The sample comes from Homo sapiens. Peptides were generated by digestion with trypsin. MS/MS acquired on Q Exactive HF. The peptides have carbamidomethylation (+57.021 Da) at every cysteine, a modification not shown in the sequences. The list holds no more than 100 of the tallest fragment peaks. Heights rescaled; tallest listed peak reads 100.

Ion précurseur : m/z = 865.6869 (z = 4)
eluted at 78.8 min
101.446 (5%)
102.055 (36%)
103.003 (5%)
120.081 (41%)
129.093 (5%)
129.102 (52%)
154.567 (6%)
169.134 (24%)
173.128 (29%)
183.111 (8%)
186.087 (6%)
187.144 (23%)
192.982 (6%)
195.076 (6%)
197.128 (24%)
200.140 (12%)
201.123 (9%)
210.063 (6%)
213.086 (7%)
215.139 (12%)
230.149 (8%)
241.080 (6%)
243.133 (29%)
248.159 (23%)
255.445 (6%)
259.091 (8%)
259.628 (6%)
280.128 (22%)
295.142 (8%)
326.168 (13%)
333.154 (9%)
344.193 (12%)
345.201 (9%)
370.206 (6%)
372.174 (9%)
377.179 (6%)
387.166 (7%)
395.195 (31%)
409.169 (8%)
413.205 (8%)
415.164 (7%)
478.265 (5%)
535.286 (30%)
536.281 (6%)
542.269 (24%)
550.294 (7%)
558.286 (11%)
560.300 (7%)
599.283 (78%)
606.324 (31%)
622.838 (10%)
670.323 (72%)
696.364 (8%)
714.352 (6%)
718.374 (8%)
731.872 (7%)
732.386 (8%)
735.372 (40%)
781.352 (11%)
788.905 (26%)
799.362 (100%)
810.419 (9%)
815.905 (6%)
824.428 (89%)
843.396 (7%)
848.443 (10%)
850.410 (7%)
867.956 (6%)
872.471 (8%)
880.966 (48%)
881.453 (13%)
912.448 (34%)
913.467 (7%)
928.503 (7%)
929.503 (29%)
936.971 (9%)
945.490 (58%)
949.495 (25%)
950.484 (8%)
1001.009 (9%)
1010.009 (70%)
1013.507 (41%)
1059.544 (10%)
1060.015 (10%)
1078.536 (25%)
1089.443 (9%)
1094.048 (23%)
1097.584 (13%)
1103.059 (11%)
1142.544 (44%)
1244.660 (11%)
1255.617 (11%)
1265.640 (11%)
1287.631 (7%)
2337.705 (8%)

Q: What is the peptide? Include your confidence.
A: AKLDNNKELAFFANALEEVSIETIEAGFM[Oxidation]TK (99%)

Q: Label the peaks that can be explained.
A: 102.055 immonium E, 120.081 immonium F, 129.102 y1-H2O, 173.128 int. SI-CO, 183.111 b2-NH3, 186.087 int. AN, 187.144 int. TI-CO, 197.128 int. TI-H2O, 200.140 b2, 201.123 int. SI, 215.139 int. TI, 230.149 y2-H2O, 241.080 int. EE-H2O, 243.133 int. EL, 248.159 y2, 259.091 int. EE, 295.142 int. FF, 333.154 int. FAN, 370.206 int. ANAL, 372.174 int. LEE, 377.179 y3-H2O, 395.195 y3, 478.265 y4-CH4SO, 535.286 y5-CH4SO, 542.269 y4, 599.283 y5, 606.324 y6-CH4SO, 622.838 b11++, 670.323 y6, 696.364 b12++, 781.352 y7-H2O, 788.905 b14++, 799.362 y7, 815.905 b15-NH3++, 824.428 b15++, 848.443 y8-CH4SO, 850.410 y15++, 880.966 b16++, 912.448 y8, 913.467 b8, 936.971 b17-NH3++, 945.490 b17++, 949.495 y9-CH4SO, 1001.009 b18-H2O++, 1010.009 b18++, 1013.507 y9, 1059.544 b19++, 1078.536 y10-CH4SO, 1094.048 b20-H2O++, 1097.584 b10, 1103.059 b20++, 1142.544 y10, 1244.660 b11, 1255.617 y11, 1265.640 b23-H2O++

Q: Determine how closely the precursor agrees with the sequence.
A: The deviation from the calculated m/z of 865.6893 is -2.7 ppm.

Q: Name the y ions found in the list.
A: y2, y3, y4, y5, y6, y7, y8, y9, y10, y11 and y15.

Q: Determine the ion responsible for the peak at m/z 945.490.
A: For m/z 945.490, the assignment is b17++: the first 17 residues (AKLDNNKELAFFANALE), charge 2+.